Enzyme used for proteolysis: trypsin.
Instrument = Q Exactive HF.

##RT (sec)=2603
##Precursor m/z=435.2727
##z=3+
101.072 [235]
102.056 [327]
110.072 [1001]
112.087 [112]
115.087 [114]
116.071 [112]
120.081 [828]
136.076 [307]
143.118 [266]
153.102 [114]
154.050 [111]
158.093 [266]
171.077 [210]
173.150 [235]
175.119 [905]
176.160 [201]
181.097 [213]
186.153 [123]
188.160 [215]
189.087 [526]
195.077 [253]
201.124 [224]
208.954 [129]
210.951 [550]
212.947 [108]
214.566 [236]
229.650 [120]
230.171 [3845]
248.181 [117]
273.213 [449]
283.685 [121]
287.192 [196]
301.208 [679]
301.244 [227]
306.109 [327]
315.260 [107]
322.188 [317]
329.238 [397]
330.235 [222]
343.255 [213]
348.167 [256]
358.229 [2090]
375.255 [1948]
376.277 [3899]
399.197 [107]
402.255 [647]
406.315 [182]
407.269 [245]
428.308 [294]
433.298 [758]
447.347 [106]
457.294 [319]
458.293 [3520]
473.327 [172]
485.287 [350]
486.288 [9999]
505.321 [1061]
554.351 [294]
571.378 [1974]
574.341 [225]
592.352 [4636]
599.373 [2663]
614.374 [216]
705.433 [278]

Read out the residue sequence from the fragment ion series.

Taking the precursor at m/z 435.2727 with its charge of 3+, we get a neutral mass of 1302.796 Da.

y series | from C-terminus | start H2O + H+ (19.018):
y1 376.277: +357.259 = K(+229.16)
y2 505.321: +129.044 = E
y3 592.352: +87.031 = S
y4 705.433: +113.081 = L/I
From the final y ion to the full peptide (MH+): 598.37 = an open gap

In the b series, reading runs from the N-terminus and begins at a proton (1.007):
b1 301.208: +300.201 = A with the terminal +229.16
b2 358.229: +57.021 = G
b3 486.288: +128.059 = Q
b4 599.373: +113.085 = L/I

The peptide matched here is (+229.16)-AGQLISEK(+229.16); its mass is calculated as 1302.791 Da. Caveat: nothing in these steps tells L from I.

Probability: 0.99
Annotation:
immonium Q 101.072
immonium E 102.056
IS internal 201.124
tag ion 230.171
a1 273.213
b1 301.208
a2 330.235
b2 358.229
y1 376.277
a3 458.293
b3 486.288
y2 505.321
a4 571.378
y3-H2O 574.341
y3 592.352
b4 599.373
y4 705.433